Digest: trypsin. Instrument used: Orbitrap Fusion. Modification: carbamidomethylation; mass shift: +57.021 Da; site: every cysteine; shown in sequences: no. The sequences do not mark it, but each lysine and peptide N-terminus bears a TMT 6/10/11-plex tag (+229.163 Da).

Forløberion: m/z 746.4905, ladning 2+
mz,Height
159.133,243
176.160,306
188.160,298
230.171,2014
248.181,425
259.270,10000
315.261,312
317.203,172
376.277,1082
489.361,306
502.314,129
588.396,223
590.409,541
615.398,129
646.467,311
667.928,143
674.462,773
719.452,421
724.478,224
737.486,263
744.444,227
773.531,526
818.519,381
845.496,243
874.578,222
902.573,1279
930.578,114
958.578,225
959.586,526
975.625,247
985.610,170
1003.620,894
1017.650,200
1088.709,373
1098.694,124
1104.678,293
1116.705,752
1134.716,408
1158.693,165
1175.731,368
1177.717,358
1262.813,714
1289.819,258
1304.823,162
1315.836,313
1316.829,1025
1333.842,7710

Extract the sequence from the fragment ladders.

The 2+ precursor at m/z 746.4905 corresponds to a neutral mass of 1490.966 Da.

y series from the C-terminal end, starting value H2O + H+ (19.018):
y1 376.277: +357.259 = K(+229.16)
y2 489.361: +113.084 = L/I
y3 590.409: +101.048 = T
y4 719.452: +129.043 = E
y5 818.519: +99.067 = V
Intact peptide (MH+) less the final y ion: 673.45 = a gap that fits K(+229.16) + S, after taking off the terminal +229.16 (order open)

From a start of one proton (1.007), the b ions read from the N-terminal end:
b1 317.203: +316.196 = S with the terminal +229.16
b2 674.462: +357.259 = K(+229.16)
b3 773.531: +99.069 = V
b4 902.573: +129.042 = E
b5 1003.620: +101.047 = T
b6 1116.705: +113.085 = L/I
Final b -> MH+ less water: 357.26 = K(+229.16)

For the matched peptide, SKVETIK, the calculated mass is 1490.964 Da. The mass differences alone cannot distinguish L from I.

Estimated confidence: confident, 99%
Identified fragments: y(1) +K 376.277; y(2) +I 489.361; y(3) +T 590.409; y(4) +E 719.452; y(5) +V 818.519; y(6)^2+ +K 588.396; b(1) +S 317.203; b(2) +K 674.462; b(3) +V 773.531; b(4) +E 902.573; b(5) +T 1003.620; b(5)^2+ 502.314; b(6) +I 1116.705; b(5)-18 985.610; b(6)-18 1098.694; a(2) 646.467; a(4) 874.578; a(5) 975.625; a(6) 1088.709; prec-18^2+ 737.486; cleaved tag 230.171